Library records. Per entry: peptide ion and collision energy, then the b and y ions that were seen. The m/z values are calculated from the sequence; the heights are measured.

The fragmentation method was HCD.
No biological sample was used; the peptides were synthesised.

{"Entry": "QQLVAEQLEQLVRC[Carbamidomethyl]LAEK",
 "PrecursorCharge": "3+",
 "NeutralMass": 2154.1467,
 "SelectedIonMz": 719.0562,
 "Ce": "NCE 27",
 "mz_values": [147.11,257.12,276.16,370.21,623.33,679.88,743.91,808.43,843.95,893.48,950.02],
 "intensity_values": [54,91,18,36,36,54,109,291,999,381,345],
 "ann": ["y1","b2","y2","b3","y10²⁺","y11²⁺","y12²⁺","y13²⁺","y14²⁺","y15²⁺","y16²⁺"]}

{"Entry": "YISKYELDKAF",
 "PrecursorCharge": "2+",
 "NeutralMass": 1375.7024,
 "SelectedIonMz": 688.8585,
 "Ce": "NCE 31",
 "mz_values": [166.09,237.12,277.15,364.19,365.22,480.25,492.28,507.27,550.78,570.80,593.33,606.32,607.33,655.34,722.37,784.39,885.44,897.47,1012.50,1013.53,1100.56,1140.59],
 "intensity_values": [430,539,999,230,360,230,150,160,709,120,210,849,190,240,210,260,549,280,500,370,839,150],
 "ann": ["y1","y2","b2","b3","y3","y4","b4","y8²⁺","y9²⁺","b9²⁺","y5","b10²⁺","y10²⁺","b5","y6","b6","y7","b7","b8","y8","y9","b9"]}

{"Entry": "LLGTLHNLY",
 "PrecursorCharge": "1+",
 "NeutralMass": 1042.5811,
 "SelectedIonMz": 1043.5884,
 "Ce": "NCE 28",
 "mz_values": [227.18,284.20,385.24,546.27,635.39,659.35,749.43,760.40,817.42,862.51,930.50],
 "intensity_values": [50,40,80,699,649,160,909,100,370,999,90],
 "ann": ["b2","b3","b4","y4","b6","y5","b7","y6","y7","b8","y8"]}

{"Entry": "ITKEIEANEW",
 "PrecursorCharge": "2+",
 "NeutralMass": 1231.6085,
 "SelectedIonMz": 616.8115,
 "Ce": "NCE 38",
 "mz_values": [205.10,215.14,334.14,343.23,472.28,585.36,714.40,761.35,785.44,899.48,1018.48,1028.53,1119.53],
 "intensity_values": [999,360,70,210,879,220,210,30,170,110,40,80,40],
 "ann": ["y1","b2","y2","b3","b4","b5","b6","y6","b7","b8","y8","b9","y9"]}

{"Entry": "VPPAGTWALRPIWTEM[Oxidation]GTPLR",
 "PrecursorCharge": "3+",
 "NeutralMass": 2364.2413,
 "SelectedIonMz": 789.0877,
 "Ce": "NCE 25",
 "mz_values": [197.13,828.95,921.99,972.51,1001.02,1036.54,1085.07,1133.59],
 "intensity_values": [206,32,32,32,63,48,999,32],
 "ann": ["b2","y14²⁺","y15²⁺","y16²⁺","y17²⁺","y18²⁺","y19²⁺","y20²⁺"]}

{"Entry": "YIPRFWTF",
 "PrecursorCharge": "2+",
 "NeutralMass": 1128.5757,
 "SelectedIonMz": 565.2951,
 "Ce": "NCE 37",
 "mz_values": [166.09,267.13,277.15,530.31,677.38,756.38,853.44,863.46,966.52],
 "intensity_values": [140,40,30,10,20,20,999,20,10],
 "ann": ["y1","y2","b2","b4","b5","y5","y6","b6","y7"]}

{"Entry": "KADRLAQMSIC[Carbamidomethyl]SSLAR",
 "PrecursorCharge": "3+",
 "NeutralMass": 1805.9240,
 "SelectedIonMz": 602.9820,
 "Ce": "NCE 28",
 "mz_values": [175.12,347.17,392.23,403.71,446.27,457.75,501.26,533.30,557.81,637.82,693.33,783.45,804.40,806.42,839.92,893.45,1001.52],
 "intensity_values": [357,214,143,71,71,214,428,428,214,71,999,71,143,357,428,285,71],
 "ann": ["y1","y6²⁺","b7²⁺","y7²⁺","y4","b8²⁺","b9²⁺","y5","b10²⁺","b11²⁺","y6","b7","y14²⁺","y7","y15²⁺","y8","b9"]}

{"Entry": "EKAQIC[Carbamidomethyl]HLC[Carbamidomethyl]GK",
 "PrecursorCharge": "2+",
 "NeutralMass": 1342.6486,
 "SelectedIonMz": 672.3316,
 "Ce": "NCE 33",
 "mz_values": [147.11,204.13,258.14,329.18,364.16,434.21,444.21,457.24,477.25,490.75,508.24,543.76,570.32,570.77,599.28,607.81,614.31,730.36,774.34,867.41,887.42,980.50,1015.48,1086.52,1140.53,1197.55],
 "intensity_values": [170,468,244,383,808,21,32,74,425,32,53,361,64,32,128,383,404,42,967,117,659,149,351,999,64,74],
 "ann": ["y1","y2","b2","b3","y3","b7²⁺","y7²⁺","b4","y4","b8²⁺","y8²⁺","y9²⁺","b5","b9²⁺","b10²⁺","y10²⁺","y5","b6","y6","b7","y7","b8","y8","y9","b9","b10"]}

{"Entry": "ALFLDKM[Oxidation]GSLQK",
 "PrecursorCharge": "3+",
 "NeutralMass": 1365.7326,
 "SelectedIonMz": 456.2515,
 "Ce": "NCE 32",
 "mz_values": [147.11,185.13,275.17,332.20,388.26,404.22,461.74,475.29,518.28,532.31,560.31,591.81,679.34,807.44,892.46,922.47,1035.55],
 "intensity_values": [629,819,250,100,160,440,729,110,899,569,549,999,470,210,10,539,60],
 "ann": ["y1","b2","y2","b3","y3","y7²⁺","y8²⁺","y4","y9²⁺","y5","b5","y10²⁺","y6","y7","b8","y8","y9"]}

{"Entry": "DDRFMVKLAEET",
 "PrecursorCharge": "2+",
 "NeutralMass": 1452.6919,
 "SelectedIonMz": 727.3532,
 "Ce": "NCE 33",
 "mz_values": [120.07,231.06,249.11,378.15,387.16,446.72,449.19,503.26,534.23,538.78,562.27,603.30,612.33,665.27,667.82,669.84,690.37,764.34,789.44,892.43,920.48,1005.52,1067.54,1076.56,1205.60],
 "intensity_values": [170,20,100,50,110,10,30,230,40,220,30,180,110,280,210,200,110,999,30,539,20,240,20,180,80],
 "ann": ["y1","b2","y2","y3","b3","b7²⁺","y4","b8²⁺","b4","b9²⁺","y5","b10²⁺","y10²⁺","b5","b11²⁺","y11²⁺","y6","b6","y7","b7","y8","b8","y9","b9","b10"]}

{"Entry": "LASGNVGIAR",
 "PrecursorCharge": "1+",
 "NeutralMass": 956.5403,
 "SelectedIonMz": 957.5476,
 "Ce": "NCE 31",
 "mz_values": [175.12,185.13,246.16,416.26,443.22,515.33,542.29,599.31,686.39,712.40,773.43,783.44],
 "intensity_values": [999,50,170,190,200,130,360,290,100,180,80,80],
 "ann": ["y1","b2","y2","y4","b5","y5","b6","b7","y7","b8","y8","b9"]}

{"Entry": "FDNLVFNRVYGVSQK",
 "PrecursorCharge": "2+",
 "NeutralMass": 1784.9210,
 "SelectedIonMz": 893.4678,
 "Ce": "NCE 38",
 "mz_values": [147.11,263.10,275.17,362.20,377.15,461.27,490.23,518.29,589.30,599.32,648.86,663.34,681.36,736.37,762.42,780.43,819.93,850.41,936.53,1006.51,1050.57,1105.58,1197.64,1268.64,1296.71,1325.66,1409.79,1424.73,1511.76,1523.83,1639.82],
 "intensity_values": [360,549,90,430,999,70,250,190,60,50,40,40,130,60,40,50,30,20,70,260,170,80,679,70,420,220,70,90,70,40,50],
 "ann": ["y1","b2","y2","y3","b3","y4","b4","y5","b5","y10²⁺","y11²⁺","b11²⁺","y6","b6","y13²⁺","y7","y14²⁺","b7","y8","b8","y9","b9","y10","b10","y11","b11","y12","b12","b13","y13","b14"]}

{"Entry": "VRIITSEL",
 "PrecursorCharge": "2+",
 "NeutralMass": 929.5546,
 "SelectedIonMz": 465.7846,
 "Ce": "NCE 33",
 "mz_values": [132.10,256.18,261.14,292.20,369.26,482.34,583.39,670.42,799.47],
 "intensity_values": [659,110,30,20,90,280,250,340,999],
 "ann": ["y1","b2","y2","b5²⁺","b3","b4","b5","b6","b7"]}